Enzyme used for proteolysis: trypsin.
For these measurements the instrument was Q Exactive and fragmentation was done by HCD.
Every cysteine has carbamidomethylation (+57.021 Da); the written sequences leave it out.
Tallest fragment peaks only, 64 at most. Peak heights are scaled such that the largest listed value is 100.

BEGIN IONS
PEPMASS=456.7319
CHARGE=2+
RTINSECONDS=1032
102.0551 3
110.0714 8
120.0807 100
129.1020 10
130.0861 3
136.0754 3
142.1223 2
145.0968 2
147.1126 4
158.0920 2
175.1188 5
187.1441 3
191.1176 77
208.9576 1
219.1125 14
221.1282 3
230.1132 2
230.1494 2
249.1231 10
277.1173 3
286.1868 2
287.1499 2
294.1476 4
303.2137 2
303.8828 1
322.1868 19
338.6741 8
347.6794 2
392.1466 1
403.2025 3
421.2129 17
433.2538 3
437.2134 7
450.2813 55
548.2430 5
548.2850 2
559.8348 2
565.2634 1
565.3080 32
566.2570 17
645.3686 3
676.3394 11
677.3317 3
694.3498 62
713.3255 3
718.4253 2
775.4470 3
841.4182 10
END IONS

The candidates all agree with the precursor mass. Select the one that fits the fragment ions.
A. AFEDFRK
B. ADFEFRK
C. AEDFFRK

Choice A (AFEDFRK). Totals of matched b and y ions: 9 for A, 5 for B and 5 for C.

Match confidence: 99%
Fragment assignments:
147.1126 → y1
303.2137 → y2
450.2813 → y3
565.3080 → y4
694.3498 → y5
347.6794 → y5^2
841.4182 → y6
421.2129 → y6^2
219.1125 → b2
129.1020 → y1-18
130.0861 → y1-17
286.1868 → y2-17
433.2538 → y3-17
548.2850 → y4-17
676.3394 → y5-18
338.6741 → y5-18^2
191.1176 → a2
249.1231 → int(FE-28)
277.1173 → int(FE)
392.1466 → int(FED)
548.2430 → int(EDFR)
102.0551 → immonium E
120.0807 → immonium F